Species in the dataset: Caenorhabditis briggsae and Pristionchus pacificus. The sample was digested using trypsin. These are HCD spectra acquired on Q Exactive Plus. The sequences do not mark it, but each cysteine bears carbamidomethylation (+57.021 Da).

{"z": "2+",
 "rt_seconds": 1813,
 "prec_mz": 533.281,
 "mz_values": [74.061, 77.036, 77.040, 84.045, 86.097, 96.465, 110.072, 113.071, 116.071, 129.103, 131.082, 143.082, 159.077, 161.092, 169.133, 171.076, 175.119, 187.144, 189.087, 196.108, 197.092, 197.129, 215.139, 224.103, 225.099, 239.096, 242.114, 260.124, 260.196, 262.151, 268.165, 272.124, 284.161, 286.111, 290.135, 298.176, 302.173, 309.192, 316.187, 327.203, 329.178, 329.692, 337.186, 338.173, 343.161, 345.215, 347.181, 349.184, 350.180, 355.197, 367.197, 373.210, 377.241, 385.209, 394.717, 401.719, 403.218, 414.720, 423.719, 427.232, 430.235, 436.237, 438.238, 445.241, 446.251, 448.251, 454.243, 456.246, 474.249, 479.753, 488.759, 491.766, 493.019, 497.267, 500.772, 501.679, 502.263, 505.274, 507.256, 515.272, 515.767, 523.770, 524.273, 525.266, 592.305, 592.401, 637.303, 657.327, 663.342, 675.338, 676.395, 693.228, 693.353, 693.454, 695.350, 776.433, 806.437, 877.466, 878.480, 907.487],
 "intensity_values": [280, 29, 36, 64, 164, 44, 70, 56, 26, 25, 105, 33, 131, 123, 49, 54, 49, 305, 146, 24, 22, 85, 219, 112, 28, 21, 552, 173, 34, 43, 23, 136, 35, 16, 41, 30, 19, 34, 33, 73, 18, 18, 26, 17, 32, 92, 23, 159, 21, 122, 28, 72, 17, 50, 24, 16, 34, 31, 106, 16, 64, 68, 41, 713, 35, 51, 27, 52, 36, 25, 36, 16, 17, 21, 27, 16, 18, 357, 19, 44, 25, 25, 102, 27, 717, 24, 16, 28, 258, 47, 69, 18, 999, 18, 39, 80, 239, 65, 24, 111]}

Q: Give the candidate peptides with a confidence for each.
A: TSAISKESSR
Confidence: 98%

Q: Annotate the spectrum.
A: a1 74.061 | Imm-E-H2O 84.045 | Imm-L/I 86.097 | a2 161.092 | b2-H2O 171.076 | y1 175.119 | b2 189.087 | b3-H2O 242.114 | b3 260.124 | y2 262.151 | y6-H2O^2+ 338.173 | a4 345.215 | y6^2+ 347.181 | y3 349.184 | b4-H2O 355.197 | b4 373.210 | y7-H2O^2+ 394.717 | y8-H2O^2+ 430.235 | y9-NH3^2+ 474.249 | precursor-H2O^2+ 524.273 | y6-H2O 675.338 | y6 693.353 | y7 806.437 | y8 877.466

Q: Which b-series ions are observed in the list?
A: b2, b3 and b4.